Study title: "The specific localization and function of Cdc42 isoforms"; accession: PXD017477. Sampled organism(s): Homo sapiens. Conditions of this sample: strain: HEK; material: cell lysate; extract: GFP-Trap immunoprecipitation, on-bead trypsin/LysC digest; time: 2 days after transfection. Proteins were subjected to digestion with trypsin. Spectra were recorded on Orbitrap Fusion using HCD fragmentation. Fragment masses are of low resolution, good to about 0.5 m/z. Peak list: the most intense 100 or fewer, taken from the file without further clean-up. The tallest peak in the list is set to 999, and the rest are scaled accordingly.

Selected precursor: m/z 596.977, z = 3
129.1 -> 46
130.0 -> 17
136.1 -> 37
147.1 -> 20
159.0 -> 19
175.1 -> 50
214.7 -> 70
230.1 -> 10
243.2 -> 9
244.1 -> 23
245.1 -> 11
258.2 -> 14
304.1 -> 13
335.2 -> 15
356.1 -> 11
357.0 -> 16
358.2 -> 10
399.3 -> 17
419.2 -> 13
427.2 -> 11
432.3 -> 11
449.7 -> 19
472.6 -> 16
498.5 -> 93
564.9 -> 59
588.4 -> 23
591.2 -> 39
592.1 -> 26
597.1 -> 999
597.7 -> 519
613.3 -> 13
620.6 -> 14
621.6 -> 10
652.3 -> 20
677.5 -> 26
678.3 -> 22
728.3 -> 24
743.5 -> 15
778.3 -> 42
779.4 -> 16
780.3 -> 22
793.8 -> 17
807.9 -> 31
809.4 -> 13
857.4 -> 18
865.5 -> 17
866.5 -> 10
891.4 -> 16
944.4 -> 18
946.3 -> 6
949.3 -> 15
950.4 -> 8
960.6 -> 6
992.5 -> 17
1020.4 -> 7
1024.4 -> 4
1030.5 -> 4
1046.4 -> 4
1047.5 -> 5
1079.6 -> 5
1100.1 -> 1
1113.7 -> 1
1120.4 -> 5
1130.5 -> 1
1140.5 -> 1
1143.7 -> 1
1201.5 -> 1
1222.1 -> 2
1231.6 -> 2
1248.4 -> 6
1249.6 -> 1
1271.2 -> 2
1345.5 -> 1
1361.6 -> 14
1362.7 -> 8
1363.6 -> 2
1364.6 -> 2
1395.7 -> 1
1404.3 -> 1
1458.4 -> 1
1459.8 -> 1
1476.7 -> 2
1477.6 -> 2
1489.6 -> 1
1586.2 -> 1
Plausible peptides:
- RRDIQQTLTQNMER (confidence 99%)
Modifications: none; Bond coverage: 10 of 13; Protein match: Exportin-5 (XPO5, Q9HAV4); Observed mass: 1787.909 Da; Order taken from the database: T9-Q10, N11-M12
Identified fragments: 129.1 is a1; 175.1 is y1; 214.7 is b3²⁺; 304.1 is y2; 335.2 is b5²⁺; 399.3 is b6²⁺; 449.7 is b7²⁺; 591.2 is precursor-H2O³⁺; 620.6 is b10²⁺; 652.3 is b5-NH3; 743.5 is b12²⁺; 778.3 is y6; 779.4 is y6+i; 780.3 is b6-NH3; 807.9 is b13²⁺; 891.4 is y7; 992.5 is y8; 1120.4 is y9; 1248.4 is y10; 1249.6 is y10+i; 1361.6 is y11; 1362.7 is y11+i; 1476.7 is y12; 1477.6 is y12+i